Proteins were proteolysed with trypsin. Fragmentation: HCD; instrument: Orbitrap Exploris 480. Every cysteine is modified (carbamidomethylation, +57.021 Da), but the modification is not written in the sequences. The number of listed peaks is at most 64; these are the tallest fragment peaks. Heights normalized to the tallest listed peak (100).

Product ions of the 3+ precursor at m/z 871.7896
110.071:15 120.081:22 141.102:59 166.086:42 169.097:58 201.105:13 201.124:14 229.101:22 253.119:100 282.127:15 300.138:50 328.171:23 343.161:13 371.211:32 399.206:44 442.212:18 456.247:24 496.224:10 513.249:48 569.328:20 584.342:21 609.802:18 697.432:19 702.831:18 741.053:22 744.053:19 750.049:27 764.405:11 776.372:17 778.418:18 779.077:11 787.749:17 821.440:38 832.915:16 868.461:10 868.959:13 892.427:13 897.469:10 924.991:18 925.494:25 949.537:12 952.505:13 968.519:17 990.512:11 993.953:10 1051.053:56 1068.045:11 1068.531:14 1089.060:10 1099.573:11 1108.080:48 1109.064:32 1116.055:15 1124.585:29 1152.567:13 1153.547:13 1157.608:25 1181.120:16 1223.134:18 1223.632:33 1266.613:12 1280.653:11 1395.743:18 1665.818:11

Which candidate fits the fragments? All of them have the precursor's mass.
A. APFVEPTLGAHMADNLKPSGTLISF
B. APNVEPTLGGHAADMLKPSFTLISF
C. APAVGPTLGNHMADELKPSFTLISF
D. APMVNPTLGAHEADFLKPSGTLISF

D

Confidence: 0.99
Peak assignments: {"y1": 166.086, "y2": 253.119, "y8": 821.440, "y9": 949.537, "y13": 1395.743, "y20++": 1051.053, "y21++": 1108.080, "y22++": 1157.608, "y23++": 1223.134, "b2": 169.097, "b3": 300.138, "b4": 399.206, "b5": 513.249, "b10": 952.505, "b12++": 609.802, "b14++": 702.831, "b15++": 776.372, "b16++": 832.915, "b21++": 1068.045, "b22++": 1124.585, "b23++": 1181.120, "y21-NH3++": 1099.573, "b3-H2O": 282.127, "b5-NH3": 496.224, "b22-NH3++": 1116.055, "a2": 141.102, "a4": 371.211, "int PM-CO": 201.105, "int IS": 201.124, "int PM": 229.101, "int PMV": 328.171, "int PSGT": 343.161, "int PMVN": 442.212, "int PSGTL": 456.247, "int PSGTLI": 569.328, "imm H": 110.071, "imm F": 120.081, "y23++ M+1": 1223.632}